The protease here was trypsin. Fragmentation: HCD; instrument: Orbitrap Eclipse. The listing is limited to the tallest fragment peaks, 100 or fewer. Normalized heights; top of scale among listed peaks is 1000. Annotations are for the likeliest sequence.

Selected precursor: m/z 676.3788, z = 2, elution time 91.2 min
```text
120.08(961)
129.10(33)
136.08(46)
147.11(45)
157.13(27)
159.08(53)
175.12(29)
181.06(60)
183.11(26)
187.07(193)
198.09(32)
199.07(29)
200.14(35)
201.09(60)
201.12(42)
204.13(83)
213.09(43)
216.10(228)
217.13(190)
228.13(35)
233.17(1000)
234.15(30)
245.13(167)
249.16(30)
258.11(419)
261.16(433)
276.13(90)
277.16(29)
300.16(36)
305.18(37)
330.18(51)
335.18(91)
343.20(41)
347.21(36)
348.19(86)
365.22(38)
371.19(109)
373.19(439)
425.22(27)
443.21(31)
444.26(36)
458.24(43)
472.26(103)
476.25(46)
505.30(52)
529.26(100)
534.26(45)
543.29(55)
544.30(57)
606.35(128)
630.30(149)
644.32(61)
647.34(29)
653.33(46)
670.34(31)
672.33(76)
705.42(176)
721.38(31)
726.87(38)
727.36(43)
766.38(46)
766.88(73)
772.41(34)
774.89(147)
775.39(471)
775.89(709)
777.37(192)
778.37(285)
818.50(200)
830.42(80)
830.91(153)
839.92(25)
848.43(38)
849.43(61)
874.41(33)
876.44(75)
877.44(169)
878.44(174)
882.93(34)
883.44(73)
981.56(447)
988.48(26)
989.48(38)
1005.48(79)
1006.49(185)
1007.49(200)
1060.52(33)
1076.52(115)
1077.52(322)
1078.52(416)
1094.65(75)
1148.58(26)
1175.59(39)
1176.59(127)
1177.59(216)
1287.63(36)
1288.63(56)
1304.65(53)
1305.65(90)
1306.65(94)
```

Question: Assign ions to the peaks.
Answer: {"147.11": "y1", "234.15": "y2", "305.18": "y3", "505.30": "y5", "606.35": "y6", "705.42": "y7", "818.50": "y8", "981.56": "y9", "1094.65": "y10", "187.07": "b2", "258.11": "b3", "371.19": "b4", "534.26": "b5", "647.34": "b6", "129.10": "y1-H2O", "159.08": "a2", "343.20": "a4", "136.08": "immonium Y"}

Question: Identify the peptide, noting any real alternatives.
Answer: DAAIYLVTSLASK
Probability correct: 0.99
Probable second peptide in the scan: FLSQPFQVAEVFTGHMGK (3+), giving y2 204.13, b2 261.16, y3 335.18, b3 348.19, b4 476.25, y5 529.26, y6 630.30, y7 777.37, b7 848.43, y8 876.44, y9 1005.48, y10 1076.52, y11 1175.59